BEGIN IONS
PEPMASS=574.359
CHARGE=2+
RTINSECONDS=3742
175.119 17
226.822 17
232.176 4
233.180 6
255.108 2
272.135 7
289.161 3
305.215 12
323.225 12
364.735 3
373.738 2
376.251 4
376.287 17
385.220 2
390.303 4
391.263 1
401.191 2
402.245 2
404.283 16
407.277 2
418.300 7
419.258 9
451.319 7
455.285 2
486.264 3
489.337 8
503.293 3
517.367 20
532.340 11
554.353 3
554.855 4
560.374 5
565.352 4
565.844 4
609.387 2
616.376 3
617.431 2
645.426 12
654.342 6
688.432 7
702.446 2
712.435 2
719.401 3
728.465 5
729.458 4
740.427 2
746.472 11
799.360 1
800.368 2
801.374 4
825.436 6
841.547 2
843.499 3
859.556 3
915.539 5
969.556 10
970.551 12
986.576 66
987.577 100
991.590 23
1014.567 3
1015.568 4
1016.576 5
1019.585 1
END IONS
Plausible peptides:
- (+304.21)-NLLTLNR, 0.95
Share of listed intensity explained: 23%; Order not fixed by the main ion series: none
Peaks accounted for: 175.12: y1, 272.14: y2-NH3, 289.16: y2, 305.22: intact tag, 385.22: y3-NH3, 391.26: a1, 402.25: y3, 419.26: b1, 486.26: y4-NH3, 503.29: y4, 532.34: b2, 565.35: precursor-H2O 2+, 565.84: precursor-NH3 2+, 616.38: y5, 617.43: a3, 645.43: b3, 712.44: y6-NH3, 728.47: b4-H2O, 729.46: y6, 746.47: b4, 841.55: b5-H2O, 859.56: b5

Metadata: Proteins were proteolysed with trypsin. For these measurements the instrument was Orbitrap Fusion Lumos.